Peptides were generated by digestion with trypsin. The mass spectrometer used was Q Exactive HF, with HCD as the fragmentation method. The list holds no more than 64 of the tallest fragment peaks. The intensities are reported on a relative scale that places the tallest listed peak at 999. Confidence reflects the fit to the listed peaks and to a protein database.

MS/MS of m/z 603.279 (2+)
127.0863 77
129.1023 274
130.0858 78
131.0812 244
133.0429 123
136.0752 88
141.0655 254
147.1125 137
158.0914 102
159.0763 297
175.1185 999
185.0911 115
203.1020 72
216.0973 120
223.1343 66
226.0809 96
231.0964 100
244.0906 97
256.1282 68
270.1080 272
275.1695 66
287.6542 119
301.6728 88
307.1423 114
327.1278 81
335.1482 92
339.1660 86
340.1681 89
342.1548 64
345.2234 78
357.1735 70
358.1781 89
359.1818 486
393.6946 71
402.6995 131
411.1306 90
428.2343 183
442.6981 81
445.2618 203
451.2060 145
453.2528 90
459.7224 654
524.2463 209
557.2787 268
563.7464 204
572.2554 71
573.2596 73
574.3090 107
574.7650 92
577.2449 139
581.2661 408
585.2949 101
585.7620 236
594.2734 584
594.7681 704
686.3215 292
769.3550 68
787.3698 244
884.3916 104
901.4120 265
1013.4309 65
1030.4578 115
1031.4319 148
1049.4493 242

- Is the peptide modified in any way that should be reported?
  Nope.

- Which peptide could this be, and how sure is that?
    GTENTEENRR - secure

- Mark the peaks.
  131.08 a2; 141.07 b2-H2O; 158.09 y1-NH3; 159.08 b2; 175.12 y1; 203.10 int(TE-CO); 216.10 int(NT); 226.08 int(EN-H2O); 231.10 int(TE); 244.09 int(EN); 270.11 b3-H2O; 393.69 y6-H2O++; 402.70 y6++; 428.23 y3-NH3; 445.26 y3; 451.21 y7-NH3++; 459.72 y7++; 524.25 y8++; 557.28 y4-NH3; 574.31 y4; 574.77 y9++; 594.27 p-H2O++; 594.77 p-NH3++; 686.32 y5-NH3; 787.37 y6-NH3; 901.41 y7-NH3; 1013.43 b9-H2O; 1030.46 y8-NH3; 1031.43 b9